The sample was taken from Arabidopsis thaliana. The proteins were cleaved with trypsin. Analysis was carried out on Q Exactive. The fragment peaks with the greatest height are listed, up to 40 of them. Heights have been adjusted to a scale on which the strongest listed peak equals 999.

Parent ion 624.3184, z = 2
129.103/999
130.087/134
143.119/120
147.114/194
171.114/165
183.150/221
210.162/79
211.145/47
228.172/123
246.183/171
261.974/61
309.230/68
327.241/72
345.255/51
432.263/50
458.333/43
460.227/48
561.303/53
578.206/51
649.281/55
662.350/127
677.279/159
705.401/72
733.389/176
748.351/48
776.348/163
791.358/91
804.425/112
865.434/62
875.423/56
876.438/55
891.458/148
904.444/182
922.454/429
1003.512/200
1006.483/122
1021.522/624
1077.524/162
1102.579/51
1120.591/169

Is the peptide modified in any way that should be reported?
No, none to report.

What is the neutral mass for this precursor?
From (m/z − 1.00728) × 2 we get 1246.622 Da.

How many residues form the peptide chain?
Length: 13 residues.

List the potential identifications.
VAADSAATESLGR (99%)

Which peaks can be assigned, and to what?
432.263 [y4], 561.303 [y5], 662.350 [y6], 733.389 [y7], 804.425 [y8], 891.458 [y9], 1006.483 [y10], 1077.524 [y11], 171.114 [b2], 143.119 [a2]

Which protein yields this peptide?
Adenylosuccinate synthetase, chloroplastic (PURA, Q96529), residues 49 to 61.

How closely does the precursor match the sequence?
The calculated m/z is 624.3149, so the error is +5.5 ppm.

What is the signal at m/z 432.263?
The ion y4 accounts for m/z 432.263: the last 4 residues (SLGR), charge 1+.